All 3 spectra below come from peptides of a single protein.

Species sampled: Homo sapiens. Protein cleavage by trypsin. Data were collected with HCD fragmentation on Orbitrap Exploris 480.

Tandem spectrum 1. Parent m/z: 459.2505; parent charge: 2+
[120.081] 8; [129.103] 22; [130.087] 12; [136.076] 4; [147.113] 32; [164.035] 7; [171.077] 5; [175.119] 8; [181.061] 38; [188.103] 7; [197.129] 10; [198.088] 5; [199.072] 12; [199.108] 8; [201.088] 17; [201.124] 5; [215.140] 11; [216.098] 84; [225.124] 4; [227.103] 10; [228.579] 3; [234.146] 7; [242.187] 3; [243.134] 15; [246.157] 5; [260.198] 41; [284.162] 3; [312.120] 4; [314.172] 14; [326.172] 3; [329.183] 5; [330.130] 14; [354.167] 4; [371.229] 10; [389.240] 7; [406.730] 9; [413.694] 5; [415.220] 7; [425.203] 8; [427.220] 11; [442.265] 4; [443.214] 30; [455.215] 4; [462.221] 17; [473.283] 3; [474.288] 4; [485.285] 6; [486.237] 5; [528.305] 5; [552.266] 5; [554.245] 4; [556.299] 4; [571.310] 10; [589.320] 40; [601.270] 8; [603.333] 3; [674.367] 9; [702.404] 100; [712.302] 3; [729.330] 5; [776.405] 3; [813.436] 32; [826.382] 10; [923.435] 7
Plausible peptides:
1. SQLEAEIK (0.99)
Ion assignments: 147.113 -> y1 | 260.198 -> y2 | 389.240 -> y3 | 589.320 -> y5 | 702.404 -> y6 | 216.098 -> b2 | 329.183 -> b3 | 129.103 -> y1-H2O | 130.087 -> y1-NH3 | 242.187 -> y2-H2O | 371.229 -> y3-H2O | 442.265 -> y4-H2O | 571.310 -> y5-H2O | 813.436 -> y7-NH3 | 406.730 -> y7-H2O^2+ | 198.088 -> b2-H2O | 199.072 -> b2-NH3 | 188.103 -> a2 | 201.088 -> int. EA | 312.120 -> int. EAE-H2O | 330.130 -> int. EAE
Likely interfering peptide: ELAELQGR (2+), giving 175.119 -> y1 | 243.134 -> b2 | 314.172 -> b3 | 443.214 -> b4 | 473.283 -> y4 | 556.299 -> b5

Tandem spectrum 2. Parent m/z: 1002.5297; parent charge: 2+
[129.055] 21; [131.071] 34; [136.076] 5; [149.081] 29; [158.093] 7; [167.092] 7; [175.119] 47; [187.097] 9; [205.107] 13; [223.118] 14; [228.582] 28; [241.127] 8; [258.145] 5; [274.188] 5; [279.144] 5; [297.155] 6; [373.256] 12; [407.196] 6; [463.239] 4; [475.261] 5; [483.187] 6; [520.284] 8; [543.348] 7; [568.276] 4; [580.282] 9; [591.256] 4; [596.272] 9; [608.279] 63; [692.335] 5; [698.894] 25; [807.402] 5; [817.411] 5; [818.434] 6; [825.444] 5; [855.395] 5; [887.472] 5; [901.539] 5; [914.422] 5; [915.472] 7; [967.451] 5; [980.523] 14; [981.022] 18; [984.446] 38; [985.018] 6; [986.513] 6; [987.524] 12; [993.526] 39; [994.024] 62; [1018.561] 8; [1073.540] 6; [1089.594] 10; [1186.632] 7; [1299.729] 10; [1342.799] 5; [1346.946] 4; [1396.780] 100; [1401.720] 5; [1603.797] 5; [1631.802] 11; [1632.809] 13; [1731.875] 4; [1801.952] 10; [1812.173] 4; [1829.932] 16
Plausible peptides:
1. YSSNRPPIASLSQTEVVR (0.99)
Ion assignments: 175.119 -> y1 | 274.188 -> y2 | 373.256 -> y3 | 818.434 -> y7 | 1018.561 -> y9 | 1089.594 -> y10 | 1299.729 -> y12 | 1396.780 -> y13 | 698.894 -> y13^2+ | 608.279 -> b5 | 915.472 -> b8 | 986.513 -> b9 | 1073.540 -> b10 | 1186.632 -> b11 | 1401.720 -> b13 | 1631.802 -> b15 | 1829.932 -> b17 | 158.093 -> y1-NH3 | 825.444 -> y15-NH3^2+ | 591.256 -> b5-NH3 | 807.402 -> b15-H2O^2+ | 580.282 -> a5 | 887.472 -> a8 | 1801.952 -> a17 | 993.526 -> parent-H2O^2+ | 994.024 -> parent-NH3^2+ | 136.076 -> immonium Y | 1632.809 -> b15 13C

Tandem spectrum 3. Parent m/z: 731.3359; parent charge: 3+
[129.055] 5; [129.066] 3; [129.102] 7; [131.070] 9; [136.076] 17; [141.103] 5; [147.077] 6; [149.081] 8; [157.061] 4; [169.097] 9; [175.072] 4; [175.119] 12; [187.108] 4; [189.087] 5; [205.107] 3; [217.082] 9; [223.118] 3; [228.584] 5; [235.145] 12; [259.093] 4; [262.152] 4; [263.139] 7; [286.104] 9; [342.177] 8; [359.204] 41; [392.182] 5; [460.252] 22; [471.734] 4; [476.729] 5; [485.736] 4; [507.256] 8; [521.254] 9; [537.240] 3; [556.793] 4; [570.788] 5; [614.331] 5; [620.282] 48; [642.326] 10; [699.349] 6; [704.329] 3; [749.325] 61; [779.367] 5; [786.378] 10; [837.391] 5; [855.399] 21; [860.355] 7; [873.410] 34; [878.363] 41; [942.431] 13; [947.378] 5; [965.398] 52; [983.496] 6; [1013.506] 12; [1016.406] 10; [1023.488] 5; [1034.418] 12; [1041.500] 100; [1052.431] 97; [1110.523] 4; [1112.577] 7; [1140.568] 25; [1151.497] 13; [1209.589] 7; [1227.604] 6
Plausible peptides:
1. VYELHGSSPAVSSEEC[+57.0215]TPSR (0.99)
Ion assignments: 175.119 -> y1 | 262.152 -> y2 | 359.204 -> y3 | 460.252 -> y4 | 620.282 -> y5 | 749.325 -> y6 | 878.363 -> y7 | 965.398 -> y8 | 1052.431 -> y9 | 1151.497 -> y10 | 263.139 -> b2 | 392.182 -> b3 | 642.326 -> b5 | 699.349 -> b6 | 786.378 -> b7 | 873.410 -> b8 | 485.736 -> b9^2+ | 1041.500 -> b10 | 521.254 -> b10^2+ | 1140.568 -> b11 | 570.788 -> b11^2+ | 1227.604 -> b12 | 342.177 -> y3-NH3 | 860.355 -> y7-H2O | 1034.418 -> y9-H2O | 855.399 -> b8-H2O | 476.729 -> b9-H2O^2+ | 1023.488 -> b10-H2O | 1209.589 -> b12-H2O | 235.145 -> a2 | 614.331 -> a5 | 1013.506 -> a10 | 1112.577 -> a11 | 141.103 -> int. PA-CO | 147.077 -> int. SS-CO | 157.061 -> int. SS-H2O | 169.097 -> int. PA | 175.072 -> int. SS | 187.108 -> int. VS | 189.087 -> int. SE-CO | 217.082 -> int. SE | 259.093 -> int. EE | 136.076 -> immonium Y

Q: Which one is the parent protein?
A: Kinesin-like protein KIF14 (KIF14, Q15058).